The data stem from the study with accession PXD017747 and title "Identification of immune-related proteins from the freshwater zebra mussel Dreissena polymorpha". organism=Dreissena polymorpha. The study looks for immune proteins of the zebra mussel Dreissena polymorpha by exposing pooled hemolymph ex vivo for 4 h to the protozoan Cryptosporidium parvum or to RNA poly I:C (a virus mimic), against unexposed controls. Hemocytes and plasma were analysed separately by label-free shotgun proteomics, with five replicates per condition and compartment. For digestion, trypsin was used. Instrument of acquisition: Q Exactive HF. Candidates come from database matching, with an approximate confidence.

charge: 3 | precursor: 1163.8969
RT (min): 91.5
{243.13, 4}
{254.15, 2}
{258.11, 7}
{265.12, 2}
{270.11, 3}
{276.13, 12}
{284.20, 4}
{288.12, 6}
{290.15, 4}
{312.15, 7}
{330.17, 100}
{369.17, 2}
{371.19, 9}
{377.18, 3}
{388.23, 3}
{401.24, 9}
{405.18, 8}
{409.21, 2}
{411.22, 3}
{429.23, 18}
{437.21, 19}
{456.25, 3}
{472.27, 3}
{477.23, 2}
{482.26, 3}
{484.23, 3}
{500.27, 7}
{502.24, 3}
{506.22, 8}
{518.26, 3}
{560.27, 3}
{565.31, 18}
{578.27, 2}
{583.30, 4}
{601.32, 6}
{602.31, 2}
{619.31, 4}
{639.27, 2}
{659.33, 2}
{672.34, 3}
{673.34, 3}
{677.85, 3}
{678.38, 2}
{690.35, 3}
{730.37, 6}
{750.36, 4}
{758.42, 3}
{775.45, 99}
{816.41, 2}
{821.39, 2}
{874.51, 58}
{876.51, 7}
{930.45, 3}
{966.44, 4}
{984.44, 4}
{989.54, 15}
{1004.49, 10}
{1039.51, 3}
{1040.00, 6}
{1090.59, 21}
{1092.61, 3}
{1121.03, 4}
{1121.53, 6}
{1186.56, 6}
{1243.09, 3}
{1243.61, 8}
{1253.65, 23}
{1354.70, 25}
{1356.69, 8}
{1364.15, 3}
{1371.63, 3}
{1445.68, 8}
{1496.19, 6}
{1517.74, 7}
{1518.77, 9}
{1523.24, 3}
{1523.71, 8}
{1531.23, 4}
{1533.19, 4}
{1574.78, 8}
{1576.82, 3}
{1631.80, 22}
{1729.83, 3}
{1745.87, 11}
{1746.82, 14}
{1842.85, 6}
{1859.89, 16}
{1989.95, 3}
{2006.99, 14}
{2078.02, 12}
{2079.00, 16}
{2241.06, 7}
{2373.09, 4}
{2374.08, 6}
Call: SELVATFQELMYAFNNGGYTYTDVPIKFDR
Probability correct: 0.99
Alternative assignments: -
Modified residues: none
Molecular formula: C160H233N37O49S
Error: +2.6 ppm
Backbone bonds with an ion: 21 of 29
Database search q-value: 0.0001
Residues whose order the peaks leave open: S1-L3, Q8-E9, A13-F14, G18-Y19, P25-I26, D29-R30
Annotation:
290.15  y2
437.21  y3
565.31  y4
775.45  y6
388.23  y6^2+
874.51  y7
989.54  y8
1090.59  y9
1253.65  y10
1354.70  y11
677.85  y11^2+
1574.78  y13
1631.80  y14
816.41  y14^2+
1859.89  y16
930.45  y16^2+
1039.51  y18^2+
2241.06  y19
1121.03  y19^2+
1186.56  y20^2+
1243.09  y21^2+
1371.63  y23^2+
1531.23  y26^2+
330.17  b3
429.23  b4
500.27  b5
601.32  b6
758.42  y6-NH3
1842.85  y16-NH3
1989.95  y17-NH3
312.15  b3-H2O
411.22  b4-H2O
482.26  b5-H2O
583.30  b6-H2O
730.37  b7-H2O
401.24  a4
243.13  int(EL)
258.11  int(QE)
265.12  int(YT)
276.13  int(FQ)
284.20  int(LVA)
371.19  int(QEL)
377.18  int(TFQ)
405.18  int(FQE)
506.22  int(TFQE)
518.26  int(FQEL)
1040.00  y18^2+ iso1
1121.53  y19^2+ iso1